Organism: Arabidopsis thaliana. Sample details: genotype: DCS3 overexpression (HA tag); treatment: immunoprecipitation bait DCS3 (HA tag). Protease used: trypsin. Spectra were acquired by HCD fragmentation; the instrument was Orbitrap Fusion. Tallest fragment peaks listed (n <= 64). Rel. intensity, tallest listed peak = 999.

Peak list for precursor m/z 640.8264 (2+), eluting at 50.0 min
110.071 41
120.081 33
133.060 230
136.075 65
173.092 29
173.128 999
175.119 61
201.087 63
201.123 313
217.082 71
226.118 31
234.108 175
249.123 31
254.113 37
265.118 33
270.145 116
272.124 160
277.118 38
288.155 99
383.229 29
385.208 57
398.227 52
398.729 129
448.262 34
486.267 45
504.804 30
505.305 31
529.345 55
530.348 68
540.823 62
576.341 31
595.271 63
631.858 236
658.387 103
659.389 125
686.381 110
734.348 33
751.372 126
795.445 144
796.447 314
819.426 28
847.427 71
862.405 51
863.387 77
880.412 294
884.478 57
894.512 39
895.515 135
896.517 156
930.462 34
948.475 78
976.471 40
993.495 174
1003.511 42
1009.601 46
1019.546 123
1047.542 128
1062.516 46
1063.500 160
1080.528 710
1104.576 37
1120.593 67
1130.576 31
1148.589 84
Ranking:
1. SLSIERPTYTN (0.99)
Modifications: none
Calculated monoisotopic mass: 1279.6408 Da
Matched intensity: 64%
Bonds covered: 8 of 10
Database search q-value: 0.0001
Species: Arabidopsis thaliana
Measured neutral mass: 1279.638 Da
Residues whose order the peaks leave open: S1-L2, P7-T8
Peaks accounted for: 133.060: y1, 136.075: immonium Y, 173.128: a2, 201.123: b2, 217.082: y2-NH3, 234.108: y2, 265.118: TY internal, 270.145: b3-H2O, 288.155: b3, 383.229: b4-H2O, 486.267: SIER internal, 595.271: y5, 658.387: a6, 686.381: b6, 734.348: y6-NH3, 751.372: y6, 862.405: y7-H2O, 863.387: y7-NH3, 880.412: y7, 884.478: b8, 976.471: y8-NH3, 993.495: y8, 1019.546: a9, 1047.542: b9, 1062.516: y9-H2O, 1063.500: y9-NH3, 1080.528: y9, 1120.593: a10, 1130.576: b10-H2O, 1148.589: b10